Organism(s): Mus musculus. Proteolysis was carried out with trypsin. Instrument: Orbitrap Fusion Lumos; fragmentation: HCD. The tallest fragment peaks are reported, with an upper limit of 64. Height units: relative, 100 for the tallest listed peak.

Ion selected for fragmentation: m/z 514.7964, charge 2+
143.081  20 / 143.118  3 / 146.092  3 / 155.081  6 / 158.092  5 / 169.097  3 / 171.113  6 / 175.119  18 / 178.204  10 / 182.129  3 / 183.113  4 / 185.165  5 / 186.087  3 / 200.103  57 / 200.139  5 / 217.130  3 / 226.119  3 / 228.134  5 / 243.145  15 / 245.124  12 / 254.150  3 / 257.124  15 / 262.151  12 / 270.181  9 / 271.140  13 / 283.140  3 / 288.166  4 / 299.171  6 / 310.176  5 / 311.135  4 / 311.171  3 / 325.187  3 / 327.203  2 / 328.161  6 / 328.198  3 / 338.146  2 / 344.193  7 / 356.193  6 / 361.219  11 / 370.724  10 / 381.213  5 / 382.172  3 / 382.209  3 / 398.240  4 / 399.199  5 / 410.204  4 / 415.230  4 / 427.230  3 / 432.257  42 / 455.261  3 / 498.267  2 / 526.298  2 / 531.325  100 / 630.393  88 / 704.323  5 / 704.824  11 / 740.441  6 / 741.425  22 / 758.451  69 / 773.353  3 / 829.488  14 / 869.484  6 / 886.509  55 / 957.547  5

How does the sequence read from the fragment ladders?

Since the precursor at m/z 514.7964 has charge 2+, its neutral mass is 1027.578 Da.

y series, read from the C-terminus, starting from water plus a proton (19.018):
y1 175.119: +156.101 = R
y2 262.151: +87.032 = S
y3 361.219: +99.068 = V
y4 432.257: +71.038 = A
y5 531.325: +99.068 = V
y6 630.393: +99.068 = V
y7 758.451: +128.058 = Q
y8 829.488: +71.037 = A
y9 886.509: +57.021 = G
y10 957.547: +71.038 = A
Final y -> MH+: 71.04 = A

b ions: N-terminus first, starting mass one proton (1.007):
b2 143.081: +142.074 = maybe A + A
b3 200.103: +57.022 = G
b4 271.140: +71.037 = A
b5 399.199: +128.059 = Q
b6 498.267: +99.068 = V

AAGAQVVAVSR matches; calculated mass 1027.577 Da.

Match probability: 0.99
Fragment matches: 143.081 is b2, 143.118 is VA-28 internal, 158.092 is y1-17, 171.113 is VA internal, 175.119 is y1, 200.103 is b3, 200.139 is QV-28 internal, 228.134 is QV internal, 243.145 is a4, 245.124 is y2-17, 257.124 is GAQ internal, 262.151 is y2, 270.181 is VVA internal, 271.140 is b4, 299.171 is AQV internal, 327.203 is QVV internal, 328.161 is AGAQ internal, 344.193 is y3-17, 356.193 is GAQV internal, 361.219 is y3, 370.724 is y7-18^2+, 382.172 is b5-17, 398.240 is AQVV internal, 399.199 is b5, 415.230 is y4-17, 432.257 is y4, 498.267 is b6, 531.325 is y5, 630.393 is y6, 740.441 is y7-18, 741.425 is y7-17, 758.451 is y7, 829.488 is y8, 869.484 is y9-17, 886.509 is y9, 957.547 is y10